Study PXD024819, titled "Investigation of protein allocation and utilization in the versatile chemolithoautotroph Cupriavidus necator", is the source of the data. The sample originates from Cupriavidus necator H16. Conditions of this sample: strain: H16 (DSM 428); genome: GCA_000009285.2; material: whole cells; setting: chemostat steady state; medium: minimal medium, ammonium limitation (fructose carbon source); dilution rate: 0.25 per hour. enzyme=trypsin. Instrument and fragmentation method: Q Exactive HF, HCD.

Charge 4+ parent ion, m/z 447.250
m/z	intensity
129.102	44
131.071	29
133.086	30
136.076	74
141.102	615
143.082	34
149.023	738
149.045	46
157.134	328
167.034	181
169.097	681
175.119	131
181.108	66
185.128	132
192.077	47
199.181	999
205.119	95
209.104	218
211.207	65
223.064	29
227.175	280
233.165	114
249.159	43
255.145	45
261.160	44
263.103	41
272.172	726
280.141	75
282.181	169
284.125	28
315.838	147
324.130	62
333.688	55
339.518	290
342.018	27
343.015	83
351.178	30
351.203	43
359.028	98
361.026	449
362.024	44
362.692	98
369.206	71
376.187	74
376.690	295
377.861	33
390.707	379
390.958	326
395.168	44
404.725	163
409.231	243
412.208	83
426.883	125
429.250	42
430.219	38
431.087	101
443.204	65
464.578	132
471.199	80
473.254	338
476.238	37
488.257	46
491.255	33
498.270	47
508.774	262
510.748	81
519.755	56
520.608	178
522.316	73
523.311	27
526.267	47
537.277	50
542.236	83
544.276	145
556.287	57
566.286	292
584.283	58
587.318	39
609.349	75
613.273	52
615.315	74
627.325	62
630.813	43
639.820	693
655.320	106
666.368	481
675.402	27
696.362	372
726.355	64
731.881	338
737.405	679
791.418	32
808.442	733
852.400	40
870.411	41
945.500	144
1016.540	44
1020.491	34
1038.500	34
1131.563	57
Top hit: LLPALFDAHAAGSLHPR - very strong, 99%
Modified residues: none; Molecular formula: C82H128N24O21; Monoisotopic mass: 1784.9686 Da; Share of listed intensity explained: 76%; Backbone bonds with an ion: 15 of 16; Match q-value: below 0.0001; Precursor neutral mass: 1784.971 Da; Stretches of unproven order: none
Annotated peaks: y1+ at 175.119, y2+ at 272.172, y3+ at 409.231, y3++ at 205.119, y4+ at 522.316, y5+ at 609.349, y6+ at 666.368, y6++ at 333.688, y7+ at 737.405, y7++ at 369.206, y8+ at 808.442, y8++ at 404.725, y9+ at 945.500, y9++ at 473.254, y9+++ at 315.838, y10+ at 1016.540, y10++ at 508.774, y10+++ at 339.518, y11+ at 1131.563, y11++ at 566.286, y11+++ at 377.861, y12++ at 639.820, y12+++ at 426.883, y13++ at 696.362, y13+++ at 464.578, y14++ at 731.881, y14+++ at 488.257, y15+++ at 520.608, y15++++ at 390.707, b2+ at 227.175, y2-NH3+ at 255.145, y8-NH3+ at 791.418, y12-H2O++ at 630.813, a2+ at 199.181, internal PA-CO at 141.102, internal AA at 143.082, internal AL-CO at 157.134, internal PA at 169.097, internal AH-CO at 181.108, internal AL at 185.128, internal AH at 209.104, internal LF-CO at 233.165, internal LF at 261.160, internal FD at 263.103, internal AHA at 280.141, internal LPA at 282.181, internal DAH at 324.130, internal AHAA at 351.178, internal LFD at 376.187, internal DAHA at 395.168, internal PALF at 429.250, internal FDAH at 471.199, internal PALFD at 544.276, internal PALFDA at 615.315, y15++++ isotope at 390.958